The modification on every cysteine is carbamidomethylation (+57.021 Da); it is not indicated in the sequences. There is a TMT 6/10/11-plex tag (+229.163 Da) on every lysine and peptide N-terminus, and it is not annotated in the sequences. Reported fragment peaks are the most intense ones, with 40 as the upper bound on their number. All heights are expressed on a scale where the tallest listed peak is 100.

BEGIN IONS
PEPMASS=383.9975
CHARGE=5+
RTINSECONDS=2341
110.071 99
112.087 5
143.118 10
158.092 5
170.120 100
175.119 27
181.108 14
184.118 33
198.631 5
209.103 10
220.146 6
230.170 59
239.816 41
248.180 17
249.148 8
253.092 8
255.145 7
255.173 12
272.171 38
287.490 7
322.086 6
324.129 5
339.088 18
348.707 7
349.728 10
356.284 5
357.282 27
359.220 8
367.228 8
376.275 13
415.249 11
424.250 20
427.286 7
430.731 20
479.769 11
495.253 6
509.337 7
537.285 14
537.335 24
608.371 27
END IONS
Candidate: HGLAHDEMKS[Phospho]PR
Confidence: almost certain
Elemental formula: C73[13C]8H133N22[15N]2O25PS; Mass error: -1.6 ppm; Share of listed intensity explained: 63%; Bond coverage: 9 of 11; From protein: Thyroid hormone receptor-associated protein 3 (THRAP3, Q9Y2W1); Residues: 689-700; Taxon: Homo sapiens
Peaks accounted for: 110.071 (imm H); 230.170 (intact tag); 272.171 (y2); 184.118 (b1^2); 175.119 (y1); 608.371 (b4); 537.335 (b3); 424.250 (b2); 430.731 (b6^2); 537.285 (y7-H3PO4^2); 181.108 (int AH-CO); 415.249 (y5-H3PO4^2); 479.769 (y6-H3PO4^2); 209.103 (int AH); 349.728 (y4-H3PO4^2); 253.092 (int HD); 249.148 (b5^3); 367.228 (b1); 255.145 (y2-NH3); 509.337 (a3); 287.490 (b6^3); 495.253 (b7^2); 158.092 (y1-NH3); 112.087 (imm R-NH3); 324.129 (int AHD)

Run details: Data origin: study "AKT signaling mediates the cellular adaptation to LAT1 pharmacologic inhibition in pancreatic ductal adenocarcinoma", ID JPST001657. Sample species: Homo sapiens. The enzyme used for digestion was trypsin. Acquisition was done on Q Exactive.